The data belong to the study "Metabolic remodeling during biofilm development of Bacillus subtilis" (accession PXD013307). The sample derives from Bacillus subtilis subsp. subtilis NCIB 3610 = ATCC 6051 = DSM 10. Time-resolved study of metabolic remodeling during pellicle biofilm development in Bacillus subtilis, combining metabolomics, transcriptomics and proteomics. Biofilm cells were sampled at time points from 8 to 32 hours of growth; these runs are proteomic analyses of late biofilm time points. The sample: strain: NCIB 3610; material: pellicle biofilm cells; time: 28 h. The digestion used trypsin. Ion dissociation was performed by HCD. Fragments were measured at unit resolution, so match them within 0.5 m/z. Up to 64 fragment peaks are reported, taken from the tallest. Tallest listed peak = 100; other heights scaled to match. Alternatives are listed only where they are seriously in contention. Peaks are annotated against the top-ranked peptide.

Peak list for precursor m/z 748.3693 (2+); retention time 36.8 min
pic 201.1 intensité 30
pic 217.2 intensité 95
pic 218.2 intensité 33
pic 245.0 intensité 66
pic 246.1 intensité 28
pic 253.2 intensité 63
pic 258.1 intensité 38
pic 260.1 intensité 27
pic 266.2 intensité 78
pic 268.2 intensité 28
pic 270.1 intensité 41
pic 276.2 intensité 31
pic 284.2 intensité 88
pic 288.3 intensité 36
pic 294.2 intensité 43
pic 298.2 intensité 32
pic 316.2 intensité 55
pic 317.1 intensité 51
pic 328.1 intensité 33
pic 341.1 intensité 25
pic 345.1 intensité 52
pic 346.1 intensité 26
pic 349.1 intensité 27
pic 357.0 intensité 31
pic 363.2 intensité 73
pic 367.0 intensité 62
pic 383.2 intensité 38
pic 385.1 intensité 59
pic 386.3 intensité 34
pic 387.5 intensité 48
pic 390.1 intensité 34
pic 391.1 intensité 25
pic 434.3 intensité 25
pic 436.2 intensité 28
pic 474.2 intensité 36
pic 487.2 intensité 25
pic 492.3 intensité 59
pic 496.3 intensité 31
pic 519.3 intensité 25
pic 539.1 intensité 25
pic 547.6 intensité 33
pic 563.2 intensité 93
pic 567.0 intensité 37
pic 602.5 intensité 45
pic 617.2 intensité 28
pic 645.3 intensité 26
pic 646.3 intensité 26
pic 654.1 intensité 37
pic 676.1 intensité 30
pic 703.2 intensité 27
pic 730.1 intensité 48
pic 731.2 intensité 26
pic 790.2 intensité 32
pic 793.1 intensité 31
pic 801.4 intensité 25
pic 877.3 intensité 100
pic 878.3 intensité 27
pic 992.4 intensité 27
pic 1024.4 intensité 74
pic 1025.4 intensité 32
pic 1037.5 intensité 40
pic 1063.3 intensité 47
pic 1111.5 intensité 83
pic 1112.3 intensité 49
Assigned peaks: 276.2 = y2 +EK, 363.2 = y3 +S, 492.3 = y4 +E, 563.2 = y5 +A, 790.2 = y7 +NL, 877.3 = y8 +S, 1024.4 = y9 +F, 1111.5 = y10 +S, 284.2 = b3 +SPV, 385.1 = b4 +T, 878.3 = y8 iso1, 1025.4 = y9 iso1, 1112.3 = y10 iso1
Plausible peptides: {"SPVTSFSNLAESEK": "99%"}
Mods: none | Formula: C64H102N16O25 | Monoisotopic mass: 1494.7202 Da | Error: +2.6 ppm | Matched intensity: 29% | Backbone bonds with an ion: 9 of 13 | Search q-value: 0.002 | From protein: Putative ABC transporter substrate-binding lipoprotein YvgL (yvgL, O32208) | Protein's organism: Bacillus subtilis | Precursor neutral mass: 1494.724 Da | Specificity: one end was not made by the enzyme